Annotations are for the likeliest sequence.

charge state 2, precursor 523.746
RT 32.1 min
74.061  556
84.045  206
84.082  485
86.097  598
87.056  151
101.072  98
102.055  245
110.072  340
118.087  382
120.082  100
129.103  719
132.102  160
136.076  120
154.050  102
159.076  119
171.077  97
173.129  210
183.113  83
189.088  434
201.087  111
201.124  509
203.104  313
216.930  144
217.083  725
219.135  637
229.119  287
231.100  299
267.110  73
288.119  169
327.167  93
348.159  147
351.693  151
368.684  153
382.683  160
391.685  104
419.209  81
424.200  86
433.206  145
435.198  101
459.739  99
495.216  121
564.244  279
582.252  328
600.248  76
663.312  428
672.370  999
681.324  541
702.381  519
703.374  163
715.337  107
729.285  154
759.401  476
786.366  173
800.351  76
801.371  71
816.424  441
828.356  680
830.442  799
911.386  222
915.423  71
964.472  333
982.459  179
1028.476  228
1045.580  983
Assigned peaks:
* 118.087 = y1
* 219.135 = y2
* 229.119 = b2
* 495.216 = b4
* 582.252 = b5
* 681.324 = b6
* 828.356 = b7
* 348.159 = y3-H2O
* 564.244 = b5-H2O
* 663.312 = b6-H2O
* 911.386 = b8-H2O
* 201.124 = a2
* 74.061 = imm. T
* 84.045 = imm. E-H2O
* 102.055 = imm. E
* 110.072 = imm. H
Possible identities:
1) VEEHSVM(ox)TV (99%)
Mods: oxidation on M7
Share of listed intensity explained: 32%
Bonds covered: 6 of 8
Protein match: Cytoplasmic dynein 2 heavy chain 1 (DYNC2H1, Q8NCM8)
Protein positions: 1173-1181
Protein's organism: Homo sapiens
Precursor neutral mass: 1045.477 Da

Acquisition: The biological source of the sample is Homo sapiens. Conditions of this sample: extract: MHC class I immunoprecipitated peptides. Protease treatment was omitted before the peptides were measured. The instrument used was orbitrap.